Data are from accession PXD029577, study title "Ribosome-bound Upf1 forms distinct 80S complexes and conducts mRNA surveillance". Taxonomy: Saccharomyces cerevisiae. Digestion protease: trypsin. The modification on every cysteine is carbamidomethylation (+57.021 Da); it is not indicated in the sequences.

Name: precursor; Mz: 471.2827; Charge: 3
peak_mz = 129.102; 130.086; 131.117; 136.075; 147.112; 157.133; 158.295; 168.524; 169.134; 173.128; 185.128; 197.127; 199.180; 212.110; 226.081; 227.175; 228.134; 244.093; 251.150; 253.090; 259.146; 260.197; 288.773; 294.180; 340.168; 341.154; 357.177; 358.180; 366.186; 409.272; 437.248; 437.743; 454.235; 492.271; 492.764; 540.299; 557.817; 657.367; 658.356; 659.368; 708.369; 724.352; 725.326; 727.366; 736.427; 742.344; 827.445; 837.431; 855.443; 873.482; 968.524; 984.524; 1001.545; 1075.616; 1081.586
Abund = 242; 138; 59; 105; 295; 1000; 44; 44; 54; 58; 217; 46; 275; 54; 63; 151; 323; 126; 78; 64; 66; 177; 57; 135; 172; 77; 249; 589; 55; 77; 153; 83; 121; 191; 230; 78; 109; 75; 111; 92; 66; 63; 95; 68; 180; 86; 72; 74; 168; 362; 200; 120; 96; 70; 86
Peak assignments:
147.112 → y1
260.197 → y2
736.427 → y6
873.482 → y7
437.248 → y7++
1001.545 → y8
557.817 → y9++
185.128 → b2
129.102 → y1-H2O
130.086 → y1-NH3
984.524 → y8-NH3
492.271 → y8-H2O++
492.764 → y8-NH3++
437.743 → b8-H2O++
157.133 → a2
199.180 → internal IL-CO
227.175 → internal IL
Sequence: AILLQHDTFLLK (very high, 99%)
Elemental formula: C67H110N16O17
Precursor mass error: +2.0 ppm
Protein's organism: Saccharomyces cerevisiae
Residues the ladder does not order: A1-I2, D7-L10